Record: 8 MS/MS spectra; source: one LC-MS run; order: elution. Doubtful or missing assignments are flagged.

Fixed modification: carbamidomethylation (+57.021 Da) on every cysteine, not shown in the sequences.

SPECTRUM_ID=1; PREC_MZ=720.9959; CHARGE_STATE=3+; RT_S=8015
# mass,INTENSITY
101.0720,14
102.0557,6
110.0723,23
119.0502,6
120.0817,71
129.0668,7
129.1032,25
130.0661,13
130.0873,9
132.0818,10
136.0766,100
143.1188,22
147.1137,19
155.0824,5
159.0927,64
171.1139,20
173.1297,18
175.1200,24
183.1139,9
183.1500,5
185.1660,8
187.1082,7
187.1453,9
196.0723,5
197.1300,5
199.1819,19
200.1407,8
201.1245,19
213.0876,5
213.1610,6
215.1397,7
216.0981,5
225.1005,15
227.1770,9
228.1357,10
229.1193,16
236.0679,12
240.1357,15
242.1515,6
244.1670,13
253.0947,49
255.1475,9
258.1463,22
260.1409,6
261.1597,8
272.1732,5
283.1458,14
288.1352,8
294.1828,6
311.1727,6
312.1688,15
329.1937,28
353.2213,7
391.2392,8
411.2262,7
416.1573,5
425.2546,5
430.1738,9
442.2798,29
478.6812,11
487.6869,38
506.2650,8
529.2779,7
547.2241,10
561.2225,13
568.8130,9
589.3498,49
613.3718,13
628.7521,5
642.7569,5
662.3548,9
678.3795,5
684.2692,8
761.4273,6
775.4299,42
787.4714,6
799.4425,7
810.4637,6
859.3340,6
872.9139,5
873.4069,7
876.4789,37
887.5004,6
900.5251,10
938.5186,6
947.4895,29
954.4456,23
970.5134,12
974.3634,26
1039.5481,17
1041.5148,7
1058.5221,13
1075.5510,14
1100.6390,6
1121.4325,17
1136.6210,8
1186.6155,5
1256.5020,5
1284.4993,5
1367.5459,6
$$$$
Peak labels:
110.0723 H immonium
120.0817 F immonium
136.0766 Y immonium
143.1188 internal-LG-CO
155.0824 internal-GP
159.0927 W immonium
171.1139 internal-LG
175.1200 y1
225.1005 a2
253.0947 b2
255.1475 y2-NH3
260.1409 internal-TW-CO
261.1597 internal-FL
272.1732 y2
288.1352 internal-TW
312.1688 y3-NH3
329.1937 y3
416.1573 b3
425.2546 y4-NH3
430.1738 b7^2+
442.2798 y4
478.6812 b8-H2O^2+
487.6869 b8^2+
561.2225 b9^2+
589.3498 y5
642.7569 b10^2+
684.2692 b11-H2O^2+
775.4299 y6
859.3340 b7
872.9139 y14^2+
876.4789 y7
954.4456 y15^2+
974.3634 b8
1039.5481 y8
1121.4325 b9
1186.6155 y9
1256.5020 a10
1284.4993 b10
1367.5459 b11-H2O
Interpretation: DHYDRGDDFYTWFLGPR as its M+1 isotope (firm)
Mods: none; Chemical formula: C100H130N26O29; Theoretical neutral mass: 2158.9497 Da; From protein: Sphingolipid C9-methyltransferase (MTS1, Q5APD4)

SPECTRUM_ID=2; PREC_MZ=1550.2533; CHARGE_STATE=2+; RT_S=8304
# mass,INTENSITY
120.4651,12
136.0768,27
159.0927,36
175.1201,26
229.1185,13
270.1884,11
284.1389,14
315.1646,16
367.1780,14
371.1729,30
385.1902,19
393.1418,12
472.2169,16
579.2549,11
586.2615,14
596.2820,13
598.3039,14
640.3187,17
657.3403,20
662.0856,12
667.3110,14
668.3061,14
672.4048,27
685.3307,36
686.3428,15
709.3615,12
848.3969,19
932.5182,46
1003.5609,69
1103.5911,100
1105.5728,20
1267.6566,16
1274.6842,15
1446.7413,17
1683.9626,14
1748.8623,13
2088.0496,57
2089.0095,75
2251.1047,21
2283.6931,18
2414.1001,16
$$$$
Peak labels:
136.0768 Y immonium
159.0927 W immonium
175.1201 y1
284.1389 internal-PW
315.1646 internal-TNV
367.1780 internal-PWT-H2O
371.1729 b3
385.1902 internal-PWT
472.2169 b4
586.2615 b5
598.3039 internal-PWTNV
657.3403 a6
667.3110 b6-H2O
668.3061 b6-NH3
672.4048 y6
685.3307 b6
848.3969 b7
932.5182 y8
1003.5609 y9
1446.7413 y13
1748.8623 y16
2088.0496 y19
2251.1047 y20
Interpretation: SPWTNVYYPELSSQDVNDAPYPSSILR as its M+1 isotope (good)
Mods: none; Chemical formula: C140H204N34O46; Theoretical neutral mass: 3097.4669 Da; From protein: F-actin-capping protein subunit beta (CAALFM_C401950WA, Q5AMP9)

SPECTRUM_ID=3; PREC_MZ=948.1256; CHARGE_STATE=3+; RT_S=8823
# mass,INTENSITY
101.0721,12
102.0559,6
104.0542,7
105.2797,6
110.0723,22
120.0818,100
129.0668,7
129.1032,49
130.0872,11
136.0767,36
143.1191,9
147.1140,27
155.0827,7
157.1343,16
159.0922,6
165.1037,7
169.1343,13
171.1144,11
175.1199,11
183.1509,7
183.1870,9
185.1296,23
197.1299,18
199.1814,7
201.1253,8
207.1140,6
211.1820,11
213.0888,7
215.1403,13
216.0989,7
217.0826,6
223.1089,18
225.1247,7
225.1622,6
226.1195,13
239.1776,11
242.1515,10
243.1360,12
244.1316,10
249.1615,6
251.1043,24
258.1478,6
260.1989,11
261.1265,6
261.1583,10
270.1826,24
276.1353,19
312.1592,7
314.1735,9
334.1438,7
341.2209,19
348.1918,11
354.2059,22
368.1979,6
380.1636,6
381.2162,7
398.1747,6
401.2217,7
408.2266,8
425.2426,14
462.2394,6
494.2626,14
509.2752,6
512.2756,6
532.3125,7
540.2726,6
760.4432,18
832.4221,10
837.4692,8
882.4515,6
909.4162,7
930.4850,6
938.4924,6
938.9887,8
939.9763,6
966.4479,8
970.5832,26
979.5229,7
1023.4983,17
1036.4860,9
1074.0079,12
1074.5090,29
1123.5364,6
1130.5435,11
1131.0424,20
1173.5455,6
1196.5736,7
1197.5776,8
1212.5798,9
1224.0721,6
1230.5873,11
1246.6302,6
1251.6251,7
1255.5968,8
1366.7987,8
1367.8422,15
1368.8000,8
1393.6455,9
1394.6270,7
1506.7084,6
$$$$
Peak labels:
102.0559 E immonium
110.0723 H immonium
120.0818 F immonium
129.1032 y1-H2O
130.0872 y1-NH3
136.0767 Y immonium
147.1140 y1
157.1343 a2
185.1296 b2
244.1316 y2-NH3
258.1478 y5-NH3^2+
261.1583 y2
314.1735 internal-EAL
348.1918 y3
380.1636 internal-FSY-H2O
398.1747 internal-FSY
401.2217 b4-H2O
532.3125 y5
832.4221 y8
909.4162 y16^2+
1074.0079 y19^2+
1074.5090 y19^2+ isotope
1130.5435 y20^2+
1131.0424 y20^2+ isotope
1255.5968 y22^2+
Interpretation: LAFSYLSEISHEFFNSHGNEALSNK as its M+1 isotope (good)
Mods: none; Chemical formula: C128H185N33O41; Theoretical neutral mass: 2840.3406 Da; From protein: Protein transport protein SEC22 (SEC22, A0A1D8PSL3)

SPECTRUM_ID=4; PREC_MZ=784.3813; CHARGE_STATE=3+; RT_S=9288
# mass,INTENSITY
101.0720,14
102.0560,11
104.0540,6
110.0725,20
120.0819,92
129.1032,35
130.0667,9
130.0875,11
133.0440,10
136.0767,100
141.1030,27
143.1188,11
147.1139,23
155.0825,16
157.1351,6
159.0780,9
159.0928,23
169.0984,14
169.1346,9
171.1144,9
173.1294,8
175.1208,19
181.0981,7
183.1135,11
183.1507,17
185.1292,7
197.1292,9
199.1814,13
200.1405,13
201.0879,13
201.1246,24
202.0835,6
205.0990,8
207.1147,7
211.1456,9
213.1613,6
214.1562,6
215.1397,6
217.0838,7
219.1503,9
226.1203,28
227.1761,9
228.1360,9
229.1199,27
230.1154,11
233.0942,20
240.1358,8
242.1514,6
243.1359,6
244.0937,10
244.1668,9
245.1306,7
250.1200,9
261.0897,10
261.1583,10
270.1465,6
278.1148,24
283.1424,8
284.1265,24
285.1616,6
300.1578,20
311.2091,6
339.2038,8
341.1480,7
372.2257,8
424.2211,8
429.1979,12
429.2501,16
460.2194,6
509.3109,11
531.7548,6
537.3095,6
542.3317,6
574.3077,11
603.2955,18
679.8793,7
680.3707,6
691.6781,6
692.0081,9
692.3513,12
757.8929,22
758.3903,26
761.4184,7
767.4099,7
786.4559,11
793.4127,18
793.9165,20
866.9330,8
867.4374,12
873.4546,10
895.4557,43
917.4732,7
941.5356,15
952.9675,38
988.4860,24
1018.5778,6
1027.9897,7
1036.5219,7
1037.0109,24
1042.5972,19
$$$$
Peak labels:
102.0560 E immonium
104.0540 M immonium
120.0819 F immonium
136.0767 Y immonium
175.1208 y1
244.0937 internal-ADG
250.1200 a2
261.0897 b2-NH3
278.1148 b2
283.1424 internal-NPA
284.1265 internal-PAD
341.1480 internal-PADG
429.2501 internal-FAPI
531.7548 y8^2+
574.3077 y4
691.6781 y18^3+
692.0081 y18^3+ isotope
757.8929 y12^2+
758.3903 y12^2+ isotope
793.4127 y13^2+
793.9165 y13^2+ isotope
866.9330 y14^2+
867.4374 y14^2+ isotope
895.4557 y15^2+
952.9675 y16^2+
988.4860 y17^2+
1037.0109 y18^2+
Interpretation: YNPADGFAPILEIMEDRNER as its M+1 isotope (firm)
Mods: none; Chemical formula: C102H156N28O34S; Theoretical neutral mass: 2349.1059 Da

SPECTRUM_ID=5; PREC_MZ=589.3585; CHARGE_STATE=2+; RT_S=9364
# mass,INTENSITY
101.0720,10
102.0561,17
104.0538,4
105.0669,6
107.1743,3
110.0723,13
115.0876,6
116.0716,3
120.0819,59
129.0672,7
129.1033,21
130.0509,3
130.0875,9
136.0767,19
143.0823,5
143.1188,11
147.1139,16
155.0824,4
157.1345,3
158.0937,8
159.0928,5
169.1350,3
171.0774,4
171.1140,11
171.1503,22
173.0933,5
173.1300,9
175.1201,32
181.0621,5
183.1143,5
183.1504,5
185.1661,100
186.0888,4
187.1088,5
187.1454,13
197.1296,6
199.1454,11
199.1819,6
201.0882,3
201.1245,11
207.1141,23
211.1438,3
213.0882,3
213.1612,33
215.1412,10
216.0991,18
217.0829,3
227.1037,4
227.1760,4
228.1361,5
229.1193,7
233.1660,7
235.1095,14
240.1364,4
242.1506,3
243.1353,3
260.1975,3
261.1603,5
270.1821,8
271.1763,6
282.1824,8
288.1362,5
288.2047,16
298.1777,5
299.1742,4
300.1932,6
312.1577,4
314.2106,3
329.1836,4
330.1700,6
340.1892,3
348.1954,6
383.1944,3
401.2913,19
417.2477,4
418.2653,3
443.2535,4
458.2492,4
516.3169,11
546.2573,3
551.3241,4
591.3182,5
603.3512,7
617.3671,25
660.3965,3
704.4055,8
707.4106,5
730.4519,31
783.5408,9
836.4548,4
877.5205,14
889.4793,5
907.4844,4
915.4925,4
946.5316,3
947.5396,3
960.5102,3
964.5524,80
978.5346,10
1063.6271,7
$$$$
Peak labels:
120.0819 F immonium
158.0937 y1-NH3
175.1201 y1
185.1661 a2
187.1088 internal-VS
187.1454 internal-LT-CO
197.1296 internal-LT-H2O
199.1819 internal-LL-CO
201.1245 internal-DL-CO
207.1141 internal-SF-CO
213.1612 b2
215.1412 internal-LT
217.0829 internal-TD
227.1760 internal-LL
229.1193 internal-DL
233.1660 internal-FL-CO
235.1095 internal-SF
261.1603 internal-FL
271.1763 y2-NH3
282.1824 b3-H2O
288.2047 y2
300.1932 b3
312.1577 internal-LTD-H2O
330.1700 internal-LTD
348.1954 internal-SFL
401.2913 y3
443.2535 internal-LTDL
516.3169 y4
617.3671 y5
730.4519 y6
877.5205 y7
964.5524 y8
1063.6271 y9
Interpretation: LVSFLTDLLR as its M+1 isotope (firm)
Mods: none; Chemical formula: C55H93N13O15; Theoretical neutral mass: 1175.6914 Da; From protein: Coatomer subunit gamma (SEC21, A0A1D8PDE3)

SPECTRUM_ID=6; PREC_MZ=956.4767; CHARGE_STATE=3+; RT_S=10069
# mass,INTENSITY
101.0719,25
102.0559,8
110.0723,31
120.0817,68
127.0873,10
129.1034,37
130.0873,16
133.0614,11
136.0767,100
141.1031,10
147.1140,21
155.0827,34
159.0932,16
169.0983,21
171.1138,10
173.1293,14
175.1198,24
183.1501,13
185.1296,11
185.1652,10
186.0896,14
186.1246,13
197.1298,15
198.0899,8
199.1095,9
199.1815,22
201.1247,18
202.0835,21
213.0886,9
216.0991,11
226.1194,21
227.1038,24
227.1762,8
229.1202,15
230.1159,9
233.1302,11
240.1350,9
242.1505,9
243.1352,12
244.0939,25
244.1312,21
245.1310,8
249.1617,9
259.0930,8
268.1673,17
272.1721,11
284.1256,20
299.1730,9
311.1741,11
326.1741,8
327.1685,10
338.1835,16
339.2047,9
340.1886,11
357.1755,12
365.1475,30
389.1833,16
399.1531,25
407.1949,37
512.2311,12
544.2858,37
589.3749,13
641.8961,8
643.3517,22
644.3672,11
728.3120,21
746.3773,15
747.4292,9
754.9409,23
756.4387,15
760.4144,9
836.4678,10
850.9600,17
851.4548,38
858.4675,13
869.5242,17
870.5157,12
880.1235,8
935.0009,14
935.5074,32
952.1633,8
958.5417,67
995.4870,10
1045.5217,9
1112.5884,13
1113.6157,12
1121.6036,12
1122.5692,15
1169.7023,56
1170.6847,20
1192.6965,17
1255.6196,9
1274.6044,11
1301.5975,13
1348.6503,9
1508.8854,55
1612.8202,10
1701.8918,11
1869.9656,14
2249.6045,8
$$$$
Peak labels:
101.0719 Q immonium
102.0559 E immonium
120.0817 F immonium
136.0767 Y immonium
175.1198 y1
202.0835 b2
272.1721 y2
357.1755 internal-DQI
365.1475 b3
544.2858 y5
643.3517 y6
756.4387 y7
869.5242 y8
Interpretation: SNYIFN(deam)STIDGIEDADQILLVGTNPR as its M+1 isotope (fair) / SNYIFNSTIDGIEDADQ(deam)ILLVGTNPR as its M+1 isotope (speculative) / SNYIFNSTIDGIEDADQILLVGTNPR as its M+2 isotope (speculative)
The extra dalton could be deamidation or an isotope peak.
From protein: NADH-ubiquinone oxidoreductase 78 kDa subunit, mitochondrial (CAALFM_CR10140WA, A0A1D8PU51)

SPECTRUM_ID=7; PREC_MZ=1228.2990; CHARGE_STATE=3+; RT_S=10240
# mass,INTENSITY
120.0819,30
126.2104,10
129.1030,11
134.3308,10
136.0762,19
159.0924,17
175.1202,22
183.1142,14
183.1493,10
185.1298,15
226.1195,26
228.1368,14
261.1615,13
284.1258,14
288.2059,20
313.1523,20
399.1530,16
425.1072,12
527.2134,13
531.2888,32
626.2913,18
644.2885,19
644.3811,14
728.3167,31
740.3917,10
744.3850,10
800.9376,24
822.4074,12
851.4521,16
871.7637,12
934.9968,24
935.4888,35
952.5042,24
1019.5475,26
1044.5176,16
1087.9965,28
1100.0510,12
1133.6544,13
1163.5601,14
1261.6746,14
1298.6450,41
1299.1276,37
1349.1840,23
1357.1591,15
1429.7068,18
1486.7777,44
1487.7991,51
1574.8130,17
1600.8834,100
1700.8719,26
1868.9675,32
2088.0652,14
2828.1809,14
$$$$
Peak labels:
120.0819 F immonium
175.1202 y1
185.1298 b2
288.2059 y2
313.1523 internal-TPN
531.2888 y4
644.3811 y5
744.3850 y12^2+
822.4074 y14-H2O^2+
1019.5475 y8
1044.5176 y18^2+
1261.6746 y10
1357.1591 y25-H2O^2+
1487.7991 y12
1574.8130 y13
2088.0652 y18
Interpretation: ALLSQNGPGIPSTLSGTPNTNSSPQ(deam)ELDFLINELR as its M+1 isotope (tentative) / ALLSQN(deam)GPGIPSTLSGTPNTNSSPQELDFLINELR as its M+1 isotope (speculative)
From protein: Pex8p (PEX8, A0A1D8PJT4)

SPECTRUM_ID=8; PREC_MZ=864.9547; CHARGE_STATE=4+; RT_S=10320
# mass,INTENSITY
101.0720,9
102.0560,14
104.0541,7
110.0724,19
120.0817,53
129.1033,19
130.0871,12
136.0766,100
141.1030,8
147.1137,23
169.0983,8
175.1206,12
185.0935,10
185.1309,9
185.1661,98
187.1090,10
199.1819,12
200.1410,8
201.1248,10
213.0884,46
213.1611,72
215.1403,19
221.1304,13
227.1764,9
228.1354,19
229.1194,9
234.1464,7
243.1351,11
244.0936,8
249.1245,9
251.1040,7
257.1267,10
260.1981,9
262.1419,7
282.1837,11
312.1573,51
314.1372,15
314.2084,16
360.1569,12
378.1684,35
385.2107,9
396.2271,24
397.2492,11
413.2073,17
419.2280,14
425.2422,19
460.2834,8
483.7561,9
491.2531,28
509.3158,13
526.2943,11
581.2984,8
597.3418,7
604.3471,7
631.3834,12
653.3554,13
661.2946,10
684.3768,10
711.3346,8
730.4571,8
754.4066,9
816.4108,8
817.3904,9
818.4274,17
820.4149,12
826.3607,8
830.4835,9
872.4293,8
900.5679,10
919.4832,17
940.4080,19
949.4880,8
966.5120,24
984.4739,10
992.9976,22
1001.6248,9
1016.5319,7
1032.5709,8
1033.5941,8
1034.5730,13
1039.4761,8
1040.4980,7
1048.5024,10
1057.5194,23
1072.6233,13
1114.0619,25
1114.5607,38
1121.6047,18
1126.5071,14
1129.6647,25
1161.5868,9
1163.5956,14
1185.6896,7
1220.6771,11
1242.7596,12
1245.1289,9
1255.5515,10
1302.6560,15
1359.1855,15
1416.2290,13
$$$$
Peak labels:
101.0720 Q immonium
102.0560 E immonium
110.0724 H immonium
120.0817 F immonium
129.1033 y1-H2O
130.0871 y1-NH3
136.0766 Y immonium
147.1137 y1
185.1661 a2
213.1611 b2
260.1981 y2
312.1573 internal-PDV
314.1372 internal-TPD
314.2084 b3
378.1684 internal-DYV
413.2073 internal-TPDV
425.2422 internal-PDVI
460.2834 y4
483.7561 y9^2+
491.2531 internal-LDYV
526.2943 b5
597.3418 y5
653.3554 internal-PDVILD
684.3768 y6
949.4880 y16^2+
966.5120 y9
984.4739 y17-NH3^2+
992.9976 y17^2+
1034.5730 b18-NH3^2+
1048.5024 y18-H2O^2+
1057.5194 y18^2+
1114.0619 y19^2+
1114.5607 y19^2+ isotope
1163.5956 y20^2+
1245.1289 b21^2+
1302.6560 y22^2+
1359.1855 y23^2+
Interpretation: VITPDVILDYVLESEEIRQEFPNASHAELK as its M+2 isotope (firm)
Mods: none; Chemical formula: C155H244N38O51; Theoretical neutral mass: 3453.7668 Da; From protein: Protein-transporting protein (SEC63, A0A1D8PSM6)

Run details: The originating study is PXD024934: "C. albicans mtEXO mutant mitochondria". The sample was obtained from Candida albicans. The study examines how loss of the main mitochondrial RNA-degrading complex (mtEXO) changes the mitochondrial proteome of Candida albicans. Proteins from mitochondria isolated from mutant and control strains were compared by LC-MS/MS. Sample details: material: isolated mitochondria; extract: FASP trypsin digest. The protease here was trypsin. These are HCD spectra acquired on LTQ Orbitrap Elite.